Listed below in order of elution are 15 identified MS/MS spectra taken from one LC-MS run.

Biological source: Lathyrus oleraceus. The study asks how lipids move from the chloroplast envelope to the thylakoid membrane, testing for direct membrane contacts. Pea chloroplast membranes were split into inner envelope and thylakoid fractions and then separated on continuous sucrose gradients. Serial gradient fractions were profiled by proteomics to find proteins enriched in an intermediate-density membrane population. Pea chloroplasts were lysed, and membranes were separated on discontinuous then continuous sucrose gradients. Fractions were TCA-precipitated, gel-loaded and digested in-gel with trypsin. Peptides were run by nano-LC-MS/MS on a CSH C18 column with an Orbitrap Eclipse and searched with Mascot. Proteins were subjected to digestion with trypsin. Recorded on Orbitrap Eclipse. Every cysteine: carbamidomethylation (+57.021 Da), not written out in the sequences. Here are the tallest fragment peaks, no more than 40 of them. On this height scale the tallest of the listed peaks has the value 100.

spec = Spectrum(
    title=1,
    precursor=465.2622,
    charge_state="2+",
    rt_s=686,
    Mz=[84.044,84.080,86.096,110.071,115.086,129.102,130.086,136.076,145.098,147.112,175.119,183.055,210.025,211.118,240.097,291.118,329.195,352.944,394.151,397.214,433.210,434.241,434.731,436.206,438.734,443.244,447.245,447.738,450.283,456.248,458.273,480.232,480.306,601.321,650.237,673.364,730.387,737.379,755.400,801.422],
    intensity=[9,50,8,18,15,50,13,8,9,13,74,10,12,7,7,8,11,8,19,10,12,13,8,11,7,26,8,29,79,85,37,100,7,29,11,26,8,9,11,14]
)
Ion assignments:
m/z 175.12: y1 +R
m/z 329.20: y3 +GP
m/z 673.36: y7
m/z 801.42: y9 +GA
m/z 601.32: b7
m/z 755.40: b9 +GP
m/z 456.25: p-H2O²⁺
m/z 84.08: K-NH3 immonium
Candidate: KGATSGVGPR (90%)
Calculated monoisotopic mass: 928.5090 Da
Precursor error: +0.9 ppm
Bonds covered: 4 of 9
From protein: Translation initiation factor IF-2, chloroplastic (KIW84_010146, A0A9D4YJ53)
Position in protein: 353-362
Protein's organism: Pisum sativum

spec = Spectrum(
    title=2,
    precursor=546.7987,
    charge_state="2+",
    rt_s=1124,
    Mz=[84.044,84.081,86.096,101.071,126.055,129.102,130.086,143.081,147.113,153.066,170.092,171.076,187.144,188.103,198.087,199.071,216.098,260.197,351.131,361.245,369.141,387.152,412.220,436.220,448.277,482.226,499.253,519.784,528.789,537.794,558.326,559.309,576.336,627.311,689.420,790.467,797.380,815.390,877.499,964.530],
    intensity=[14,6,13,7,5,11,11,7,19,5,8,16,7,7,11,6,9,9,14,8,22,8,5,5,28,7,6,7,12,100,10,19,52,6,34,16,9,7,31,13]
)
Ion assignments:
m/z 147.11: y1 +K
m/z 260.20: y2 +I
m/z 361.25: y3 +T
m/z 448.28: y4 +S
m/z 576.34: y5 +Q
m/z 689.42: y6 +I
m/z 790.47: y7 +T
m/z 877.50: y8 +S
m/z 964.53: y9 +S
m/z 216.10: b2 +QS
m/z 129.10: y1-H2O
m/z 130.09: y1-NH3
m/z 558.33: y5-H2O
m/z 559.31: y5-NH3
m/z 198.09: b2-H2O
m/z 199.07: b2-NH3
m/z 387.15: b4-NH3
m/z 499.25: b5-H2O
m/z 627.31: b6-H2O
m/z 815.39: b8-H2O
m/z 101.07: a1
m/z 188.10: a2
m/z 537.79: p-H2O²⁺
m/z 84.04: Q-NH3 immonium
m/z 84.08: K-NH3 immonium
m/z 86.10: L/I immonium
Candidate: QSSTIQSTIK (99%)
Calculated monoisotopic mass: 1091.5823 Da
Precursor error: +0.5 ppm
Bonds covered: 9 of 9
From protein: LETM1-like protein (KIW84_062264, A0A9D4W7Y5)
Position in protein: 556-565
Protein's organism: Pisum sativum

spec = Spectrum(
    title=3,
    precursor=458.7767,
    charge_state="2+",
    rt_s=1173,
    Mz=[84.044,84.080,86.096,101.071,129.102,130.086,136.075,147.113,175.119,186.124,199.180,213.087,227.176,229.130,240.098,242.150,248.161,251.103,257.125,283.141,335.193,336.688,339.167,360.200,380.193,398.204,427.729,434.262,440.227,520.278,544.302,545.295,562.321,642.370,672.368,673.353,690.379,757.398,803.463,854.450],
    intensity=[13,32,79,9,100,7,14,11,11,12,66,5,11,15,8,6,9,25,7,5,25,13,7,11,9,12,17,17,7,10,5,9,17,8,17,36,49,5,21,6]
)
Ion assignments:
m/z 147.11: y1 +K
m/z 248.16: y2 +T
m/z 335.19: y3 +S
m/z 434.26: y4 +V
m/z 562.32: y5 +Q
m/z 690.38: y6 +Q
m/z 803.46: y7 +L
m/z 227.18: b2 +LL
m/z 129.10: y1-H2O
m/z 130.09: y1-NH3
m/z 545.30: y5-NH3
m/z 672.37: y6-H2O
m/z 673.35: y6-NH3
m/z 336.69: y6-H2O²⁺
m/z 199.18: a2
m/z 229.13: int. QQ-CO
m/z 242.15: int. LQ
m/z 257.13: int. QQ
m/z 84.04: Q-NH3 immonium
m/z 84.08: K-NH3 immonium
m/z 86.10: L/I immonium
m/z 101.07: Q immonium
Candidate: LLQQVSTK (99%)
Calculated monoisotopic mass: 915.5389 Da
Precursor error: -0.1 ppm
Bonds covered: 7 of 7
From protein: DUF3598 domain-containing protein (KIW84_011804, A0A9D5GVJ3)
Position in protein: 93-100
Protein's organism: Pisum sativum
Another precursor seems to contribute: DYKIPDGKPANR/3 at m/z 458.58, with y1 175.12, y3 360.20, b4 520.28, y6 642.37, y7 757.40, y8 854.45

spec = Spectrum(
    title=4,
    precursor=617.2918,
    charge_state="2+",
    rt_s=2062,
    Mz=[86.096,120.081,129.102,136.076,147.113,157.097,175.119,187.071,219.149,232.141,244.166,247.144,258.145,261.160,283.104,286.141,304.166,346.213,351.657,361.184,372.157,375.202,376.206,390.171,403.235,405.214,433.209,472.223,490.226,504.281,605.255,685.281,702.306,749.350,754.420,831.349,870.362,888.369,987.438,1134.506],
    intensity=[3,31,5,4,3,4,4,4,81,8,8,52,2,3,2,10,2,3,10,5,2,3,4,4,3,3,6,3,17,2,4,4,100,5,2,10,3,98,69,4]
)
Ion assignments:
m/z 175.12: y1 +R
m/z 232.14: y2 +G
m/z 361.18: y3 +E
m/z 490.23: y4 +E
m/z 605.26: y5 +D
m/z 702.31: y6 +P
m/z 351.66: y6²⁺
m/z 831.35: y7 +E
m/z 888.37: y8 +G
m/z 987.44: y9 +V
m/z 1134.51: y10 +F
m/z 247.14: b2 +VF
m/z 346.21: b3 +V
m/z 403.24: b4 +G
m/z 685.28: y6-NH3
m/z 870.36: y8-H2O
m/z 219.15: a2
m/z 129.10: int. VG-CO
m/z 157.10: int. VG
m/z 187.07: int. GE
m/z 286.14: int. VGE
m/z 304.17: int. FVG
m/z 433.21: int. FVGE
m/z 120.08: F immonium
Candidate: VFVGEPDEEGR (99%)
Calculated monoisotopic mass: 1232.5673 Da
Precursor error: +1.4 ppm
Bonds covered: 10 of 10
From protein: Inactive ATP-dependent zinc metalloprotease FTSHI 3 (KIW84_011624, A0A9D5BFE7)
Position in protein: 516-526
Protein's organism: Pisum sativum

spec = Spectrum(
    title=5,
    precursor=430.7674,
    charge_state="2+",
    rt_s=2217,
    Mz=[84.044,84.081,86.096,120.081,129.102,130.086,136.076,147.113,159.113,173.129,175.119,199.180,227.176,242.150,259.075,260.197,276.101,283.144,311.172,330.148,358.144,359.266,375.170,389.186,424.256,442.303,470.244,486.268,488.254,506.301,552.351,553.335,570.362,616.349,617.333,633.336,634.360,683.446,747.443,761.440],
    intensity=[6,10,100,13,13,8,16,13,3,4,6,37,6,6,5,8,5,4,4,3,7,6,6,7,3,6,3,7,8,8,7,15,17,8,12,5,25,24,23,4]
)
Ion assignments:
m/z 147.11: y1 +K
m/z 260.20: y2 +L
m/z 359.27: y3 +V
m/z 506.30: y4 +M(+15.99)
m/z 634.36: y5 +Q
m/z 747.44: y6 +L
m/z 227.18: b2 +IL
m/z 129.10: y1-H2O
m/z 130.09: y1-NH3
m/z 442.30: y4-CH4SO
m/z 570.36: y5-CH4SO
m/z 617.33: y5-NH3
m/z 683.45: y6-CH4SO
m/z 199.18: a2
m/z 242.15: int. LQ
m/z 276.10: int. QM(+15.99)
m/z 375.17: int. QM(+15.99)V
m/z 389.19: int. LQM(+15.99)
m/z 488.25: int. LQM(+15.99)V
m/z 84.04: Q-NH3 immonium
m/z 84.08: K-NH3 immonium
m/z 86.10: L/I immonium
Candidate: ILQM(+15.99)VLK (99%)
Calculated monoisotopic mass: 859.5201 Da
Precursor error: +0.2 ppm
Bonds covered: 6 of 6
From protein: Uncharacterized protein (KIW84_025146, A0A9D4YID1)
Position in protein: 234-240
Protein's organism: Pisum sativum

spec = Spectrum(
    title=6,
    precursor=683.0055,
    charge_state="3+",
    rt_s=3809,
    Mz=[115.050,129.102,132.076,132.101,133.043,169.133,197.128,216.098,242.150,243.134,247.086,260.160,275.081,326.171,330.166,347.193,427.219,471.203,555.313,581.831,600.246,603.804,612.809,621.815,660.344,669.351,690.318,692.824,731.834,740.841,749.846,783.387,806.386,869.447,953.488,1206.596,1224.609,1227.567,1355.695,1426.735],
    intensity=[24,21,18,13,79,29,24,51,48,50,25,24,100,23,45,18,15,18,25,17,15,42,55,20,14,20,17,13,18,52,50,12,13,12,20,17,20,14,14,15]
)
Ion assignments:
m/z 132.10: y1 +L
m/z 260.16: y2 +Q
m/z 347.19: y3 +S
m/z 115.05: b2 +GG
m/z 275.08: b3 +C
m/z 471.20: b5 +PV
m/z 600.25: b6 +E
m/z 1227.57: b12
m/z 242.15: y2-H2O
m/z 243.13: y2-NH3
m/z 330.17: y3-NH3
m/z 749.85: b15-H2O²⁺
m/z 806.39: b16-H2O²⁺
m/z 247.09: a3
m/z 326.17: int. PVE
m/z 427.22: int. PVET
m/z 555.31: int. PVETK
m/z 133.04: C(cam) immonium
Candidate: GGCPVETKPETASTTLASQL (90%)
Calculated monoisotopic mass: 2045.9939 Da
Precursor error: +0.4 ppm
Bonds covered: 8 of 19
From protein: signal peptidase I (KIW84_070406, A0A9D4ZUE7)
Position in protein: 291-310
Protein's organism: Pisum sativum

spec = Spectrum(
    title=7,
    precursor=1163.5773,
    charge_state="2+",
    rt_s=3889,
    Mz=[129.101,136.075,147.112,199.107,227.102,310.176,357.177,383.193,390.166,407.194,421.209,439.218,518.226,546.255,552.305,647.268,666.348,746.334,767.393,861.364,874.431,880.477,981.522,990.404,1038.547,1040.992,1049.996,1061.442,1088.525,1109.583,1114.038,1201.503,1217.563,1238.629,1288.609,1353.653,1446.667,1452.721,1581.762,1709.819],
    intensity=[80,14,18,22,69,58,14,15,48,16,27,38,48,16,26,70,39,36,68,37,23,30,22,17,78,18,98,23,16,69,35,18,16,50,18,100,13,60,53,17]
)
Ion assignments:
m/z 147.11: y1 +K
m/z 310.18: y2 +Y
m/z 439.22: y3 +E
m/z 552.31: y4 +I
m/z 666.35: y5 +N
m/z 767.39: y6 +T
m/z 880.48: y7 +I
m/z 981.52: y8 +T
m/z 1038.55: y9 +G
m/z 1109.58: y10 +A
m/z 1238.63: y11 +E
m/z 1353.65: y12 +D
m/z 1452.72: y13 +V
m/z 1581.76: y14 +E
m/z 1709.82: y15 +Q
m/z 1050.00: y18²⁺ +PEY
m/z 1114.04: y19²⁺ +K
m/z 874.43: b7
m/z 1088.53: b9 +VD
m/z 1217.56: b10 +E
m/z 1288.61: b11 +A
m/z 1446.67: b13 +GT
m/z 129.10: y1-H2O
m/z 421.21: y3-H2O
m/z 1040.99: y18-H2O²⁺
m/z 199.11: int. PE-CO
m/z 227.10: int. PE
m/z 357.18: int. QEV
m/z 390.17: int. PEY
m/z 518.23: int. PEYQ
m/z 647.27: int. PEYQE
m/z 746.33: int. PEYQEV
m/z 136.08: Y immonium
Candidate: VKPEYQEVDEAGTITNIEYK (99%)
Calculated monoisotopic mass: 2325.1376 Da
Precursor error: +1.0 ppm
Bonds covered: 17 of 19
From protein: Plastid division regulator MinE (KIW84_023729, A0A9D5BC48)
Position in protein: 190-209
Protein's organism: Pisum sativum

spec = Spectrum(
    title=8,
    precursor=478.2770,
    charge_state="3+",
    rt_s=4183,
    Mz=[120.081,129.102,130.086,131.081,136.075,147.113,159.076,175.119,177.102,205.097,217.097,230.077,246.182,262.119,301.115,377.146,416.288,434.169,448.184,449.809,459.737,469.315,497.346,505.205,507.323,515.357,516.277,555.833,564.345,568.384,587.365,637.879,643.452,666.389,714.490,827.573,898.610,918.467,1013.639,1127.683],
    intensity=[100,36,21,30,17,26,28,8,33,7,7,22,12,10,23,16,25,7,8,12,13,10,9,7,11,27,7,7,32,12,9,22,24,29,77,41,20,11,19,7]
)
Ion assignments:
m/z 147.11: y1 +K
m/z 246.18: y2 +V
m/z 416.29: y4 +GL
m/z 515.36: y5 +V
m/z 643.45: y6 +K
m/z 714.49: y7 +A
m/z 827.57: y8 +I
m/z 898.61: y9 +A
m/z 449.81: y9²⁺
m/z 1013.64: y10 +D
m/z 507.32: y10²⁺
m/z 1127.68: y11 +N
m/z 564.35: y11²⁺
m/z 637.88: y12²⁺ +F
m/z 666.39: y13²⁺ +G
m/z 159.08: b2 +TG
m/z 918.47: b9
m/z 459.74: b9²⁺
m/z 129.10: y1-H2O
m/z 130.09: y1-NH3
m/z 555.83: y11-NH3²⁺
m/z 131.08: a2
m/z 177.10: int. GF-CO
m/z 205.10: int. GF
m/z 230.08: int. ND
m/z 262.12: int. FN
m/z 301.12: int. NDA
m/z 377.15: int. FND
m/z 434.17: int. GFND
m/z 448.18: int. FNDA
m/z 120.08: F immonium
Candidate: TGFNDAIAKVGLVK (99%)
Calculated monoisotopic mass: 1431.8086 Da
Precursor error: +0.4 ppm
Bonds covered: 12 of 13
From protein: Triose phosphate/phosphate translocator, chloroplastic (P21727)
Position in protein: 300-313
Protein's organism: Pisum sativum

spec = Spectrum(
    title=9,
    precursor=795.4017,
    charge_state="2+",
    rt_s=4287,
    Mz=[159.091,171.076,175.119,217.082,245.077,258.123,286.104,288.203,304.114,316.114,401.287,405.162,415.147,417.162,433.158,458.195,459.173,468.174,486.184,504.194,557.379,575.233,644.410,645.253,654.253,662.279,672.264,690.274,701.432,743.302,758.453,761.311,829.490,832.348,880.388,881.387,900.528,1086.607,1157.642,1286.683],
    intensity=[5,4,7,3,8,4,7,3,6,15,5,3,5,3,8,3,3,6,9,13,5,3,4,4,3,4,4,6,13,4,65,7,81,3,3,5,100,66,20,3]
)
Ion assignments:
m/z 175.12: y1 +R
m/z 288.20: y2 +L
m/z 401.29: y3 +L
m/z 557.38: y5 +GV
m/z 644.41: y6 +S
m/z 701.43: y7 +G
m/z 758.45: y8 +G
m/z 829.49: y9 +A
m/z 900.53: y10 +A
m/z 1086.61: y11 +W
m/z 1157.64: y12 +A
m/z 1286.68: y13 +E
m/z 304.11: b3 +STD
m/z 433.16: b4 +E
m/z 504.19: b5 +A
m/z 690.27: b6 +W
m/z 761.31: b7 +A
m/z 832.35: b8 +A
m/z 171.08: b2-H2O
m/z 286.10: b3-H2O
m/z 415.15: b4-H2O
m/z 486.18: b5-H2O
m/z 672.26: b6-H2O
m/z 743.30: b7-H2O
m/z 405.16: a4
m/z 662.28: a6
m/z 217.08: int. TD
m/z 245.08: int. DE
m/z 258.12: int. AW
m/z 316.11: int. DEA
m/z 417.16: int. TDEA
m/z 159.09: W immonium
Candidate: STDEAWAAGGSGVLLR (99%)
Calculated monoisotopic mass: 1588.7845 Da
Precursor error: +2.7 ppm
Bonds covered: 12 of 15
From protein: Photosynthesis system II assembly factor Ycf48/Hcf136-like domain-containing protein (KIW84_074030, A0A9D4ZY36)
Position in protein: 333-348
Protein's organism: Pisum sativum

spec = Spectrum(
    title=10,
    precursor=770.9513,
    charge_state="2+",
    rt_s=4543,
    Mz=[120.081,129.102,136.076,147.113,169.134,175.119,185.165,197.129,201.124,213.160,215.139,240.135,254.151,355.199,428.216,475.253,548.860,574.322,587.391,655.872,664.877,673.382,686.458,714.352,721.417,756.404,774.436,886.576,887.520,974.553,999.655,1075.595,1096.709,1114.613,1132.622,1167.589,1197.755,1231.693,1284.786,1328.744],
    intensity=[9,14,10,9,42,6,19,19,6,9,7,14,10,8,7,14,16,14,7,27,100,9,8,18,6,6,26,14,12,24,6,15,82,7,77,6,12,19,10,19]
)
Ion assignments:
m/z 147.11: y1 +K
m/z 475.25: y5
m/z 574.32: y6 +V
m/z 673.38: y7 +V
m/z 774.44: y8 +T
m/z 887.52: y9 +L
m/z 974.55: y10 +S
m/z 1075.60: y11 +T
m/z 1132.62: y12 +G
m/z 1231.69: y13 +V
m/z 1328.74: y14 +P
m/z 664.88: y14²⁺
m/z 721.42: y15²⁺ +L
m/z 213.16: b2 +VL
m/z 129.10: y1-H2O
m/z 201.12: y2-NH3
m/z 1114.61: y12-H2O
m/z 655.87: y14-H2O²⁺
m/z 185.17: a2
m/z 169.13: int. PV-CO
m/z 197.13: int. PV
m/z 215.14: int. LT
m/z 254.15: int. PVG
m/z 355.20: int. PVGT
Candidate: VLPVGTSLTVVGEAAK (99%)
Calculated monoisotopic mass: 1539.8872 Da
Precursor error: +0.5 ppm
Bonds covered: 12 of 15
From protein: RING-type E3 ubiquitin transferase (KIW84_064611, A0A9D4WAR0)
Position in protein: 217-232
Protein's organism: Pisum sativum

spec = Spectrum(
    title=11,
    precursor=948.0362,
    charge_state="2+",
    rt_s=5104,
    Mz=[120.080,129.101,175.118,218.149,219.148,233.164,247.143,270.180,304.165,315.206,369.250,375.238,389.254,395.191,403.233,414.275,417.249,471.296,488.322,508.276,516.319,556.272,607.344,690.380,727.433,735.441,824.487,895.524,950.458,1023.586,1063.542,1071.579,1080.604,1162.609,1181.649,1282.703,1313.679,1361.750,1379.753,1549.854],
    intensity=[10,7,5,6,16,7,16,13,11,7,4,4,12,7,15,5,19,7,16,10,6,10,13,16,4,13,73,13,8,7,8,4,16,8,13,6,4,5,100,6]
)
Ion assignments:
m/z 218.15: y2 +KA
m/z 727.43: y7
m/z 824.49: y8 +P
m/z 895.52: y9 +A
m/z 1023.59: y11 +GA
m/z 1080.60: y12 +G
m/z 1181.65: y13 +T
m/z 1282.70: y14 +T
m/z 1379.75: y15 +P
m/z 690.38: y15²⁺
m/z 1549.85: y17 +GL
m/z 247.14: b2 +VF
m/z 403.23: b4 +VG
m/z 516.32: b5 +L
m/z 1071.58: b12
m/z 1361.75: y15-H2O
m/z 219.15: a2
m/z 375.24: a4
m/z 488.32: a5
m/z 270.18: int. VGL
m/z 304.17: int. FVG
m/z 395.19: int. PPAE
m/z 417.25: int. FVGL
m/z 508.28: int. PPAEI
m/z 607.34: int. PPAEIV
m/z 120.08: F immonium
Candidate: VFVGLPTTGGAAPPAEIVKA (99%)
Calculated monoisotopic mass: 1894.0564 Da
Precursor error: +0.8 ppm
Bonds covered: 12 of 19
From protein: Mitochondrial phosphate carrier protein 3 (KIW84_033143, A0A9D5AZK3)
Position in protein: 346-365
Protein's organism: Pisum sativum

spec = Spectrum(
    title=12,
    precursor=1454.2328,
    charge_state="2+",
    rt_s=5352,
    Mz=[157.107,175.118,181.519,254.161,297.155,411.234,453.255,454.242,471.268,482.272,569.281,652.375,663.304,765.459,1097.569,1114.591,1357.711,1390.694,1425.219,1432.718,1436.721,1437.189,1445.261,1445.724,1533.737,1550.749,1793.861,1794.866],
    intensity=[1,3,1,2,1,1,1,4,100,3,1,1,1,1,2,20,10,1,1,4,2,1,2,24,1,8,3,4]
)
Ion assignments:
m/z 175.12: y1 +R
m/z 471.27: y5
m/z 1357.71: y15
m/z 1793.86: y19
m/z 254.16: b2 +RP
m/z 482.27: b4 +VE
m/z 652.38: b6 +AV
m/z 765.46: b7 +I
m/z 1114.59: b10 +FSD
m/z 1550.75: b14
m/z 157.11: y1-H2O
m/z 454.24: y5-NH3
m/z 1097.57: b10-NH3
m/z 1533.74: b14-NH3
m/z 1445.72: p-NH3²⁺
m/z 297.16: int. PAGA
m/z 1794.87: y19 isotope
Candidate: RPVEAVIFSDYGTDLGSGSTVLGDPAGAR (90%)
Calculated monoisotopic mass: 2906.4410 Da
Precursor error: +3.4 ppm
Bonds covered: 8 of 28
From protein: Outer envelope protein 80 (KIW84_057916, A0A9D4X4X6)
Position in protein: 628-656
Protein's organism: Pisum sativum

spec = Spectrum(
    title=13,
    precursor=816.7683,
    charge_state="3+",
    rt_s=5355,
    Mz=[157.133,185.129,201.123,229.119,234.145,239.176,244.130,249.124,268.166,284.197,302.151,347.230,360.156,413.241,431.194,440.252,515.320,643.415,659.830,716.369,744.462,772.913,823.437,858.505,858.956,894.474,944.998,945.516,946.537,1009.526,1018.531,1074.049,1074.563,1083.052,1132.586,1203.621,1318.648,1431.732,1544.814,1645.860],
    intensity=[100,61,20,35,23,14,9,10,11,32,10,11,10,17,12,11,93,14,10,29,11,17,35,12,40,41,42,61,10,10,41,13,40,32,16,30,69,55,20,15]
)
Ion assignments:
m/z 234.15: y2 +SK
m/z 347.23: y3 +L
m/z 515.32: y5 +PA
m/z 643.42: y6 +K
m/z 744.46: y7 +T
m/z 858.51: y8 +N
m/z 1203.62: y11 +EES
m/z 1318.65: y12 +D
m/z 659.83: y12²⁺
m/z 1431.73: y13 +L
m/z 716.37: y13²⁺
m/z 1544.81: y14 +L
m/z 772.91: y14²⁺
m/z 1645.86: y15 +T
m/z 823.44: y15²⁺
m/z 858.96: y16²⁺ +A
m/z 894.47: y17²⁺ +A
m/z 945.00: y18²⁺ +T
m/z 1018.53: y19²⁺ +F
m/z 1083.05: y20²⁺ +E
m/z 1132.59: y21²⁺ +V
m/z 185.13: b2 +AL
m/z 284.20: b3 +V
m/z 413.24: b4 +E
m/z 201.12: y4-NH3²⁺
m/z 1009.53: y19-H2O²⁺
m/z 1074.05: y20-H2O²⁺
m/z 157.13: a2
m/z 229.12: int. VE
m/z 244.13: int. TAA
m/z 249.12: int. FT
Candidate: ALVEFTAATLLDEESNTKPALSK (99%)
Calculated monoisotopic mass: 2447.2795 Da
Precursor error: +1.4 ppm
Bonds covered: 17 of 22
From protein: AB hydrolase-1 domain-containing protein (KIW84_052192, A0A9D4WPN5)
Position in protein: 361-383
Protein's organism: Pisum sativum

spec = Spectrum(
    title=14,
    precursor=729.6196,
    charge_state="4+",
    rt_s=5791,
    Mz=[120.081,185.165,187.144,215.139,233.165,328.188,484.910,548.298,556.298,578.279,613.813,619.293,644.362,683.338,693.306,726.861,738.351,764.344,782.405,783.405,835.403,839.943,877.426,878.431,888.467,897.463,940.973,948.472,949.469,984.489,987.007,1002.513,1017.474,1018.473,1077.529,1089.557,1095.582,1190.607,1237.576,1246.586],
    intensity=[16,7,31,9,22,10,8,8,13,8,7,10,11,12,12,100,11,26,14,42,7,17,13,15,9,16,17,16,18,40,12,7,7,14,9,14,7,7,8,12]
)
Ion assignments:
m/z 328.19: y7³⁺
m/z 556.30: y8²⁺ +E
m/z 613.81: y9²⁺ +D
m/z 726.86: y11²⁺ +PE
m/z 484.91: y11³⁺
m/z 783.41: y12²⁺ +I
m/z 839.94: y13²⁺ +I
m/z 897.46: y14²⁺ +D
m/z 940.97: y15²⁺ +S
m/z 984.49: y16²⁺ +S
m/z 1089.56: y18²⁺ +PI
m/z 738.35: b6
m/z 835.40: b7 +P
m/z 1237.58: b11
m/z 619.29: b11²⁺
m/z 233.17: a2
m/z 120.08: F immonium
Candidate: FLSM(+15.99)KDPISSDIIPEDELDRFYLR (90%)
Calculated monoisotopic mass: 2914.4423 Da
Precursor error: +2.4 ppm
Bonds covered: 11 of 23
Another precursor seems to contribute: TIPVTEQQVLQAIADTSDQK/3 at m/z 729.05, with b2 215.14, y5 578.28, y6 693.31, y7 764.34, y8 877.43

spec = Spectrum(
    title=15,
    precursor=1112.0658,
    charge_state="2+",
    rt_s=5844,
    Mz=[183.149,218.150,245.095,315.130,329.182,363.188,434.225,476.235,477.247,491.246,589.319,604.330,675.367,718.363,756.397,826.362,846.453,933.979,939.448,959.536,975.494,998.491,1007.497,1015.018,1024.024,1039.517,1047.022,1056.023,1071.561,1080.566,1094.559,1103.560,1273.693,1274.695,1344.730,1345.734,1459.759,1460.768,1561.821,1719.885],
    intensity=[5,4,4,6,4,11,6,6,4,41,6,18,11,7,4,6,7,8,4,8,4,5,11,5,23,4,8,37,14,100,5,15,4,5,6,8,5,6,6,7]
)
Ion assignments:
m/z 218.15: y2 +AK
m/z 476.24: y4 +EE
m/z 589.32: y5 +L
m/z 718.36: y6 +E
m/z 846.45: y7 +K
m/z 959.54: y8 +L
m/z 1273.69: y11 +SQV
m/z 1344.73: y12 +A
m/z 1459.76: y13 +D
m/z 329.18: y3-H2O
m/z 998.49: y18-NH3²⁺
m/z 183.15: a2
m/z 1103.56: p-NH3²⁺
m/z 1274.70: y11 isotope
m/z 1345.73: y12 isotope
m/z 1460.77: y13 isotope
Candidate: LPM(+15.99)FGTTDASQVLKELEEAK (90%)
Calculated monoisotopic mass: 2222.1141 Da
Precursor error: +1.3 ppm
Bonds covered: 9 of 19
From protein: Ribulose bisphosphate carboxylase small subunit, chloroplastic (RBCS, A0A9D5BGR9)
Position in protein: 129-148
Protein's organism: Pisum sativum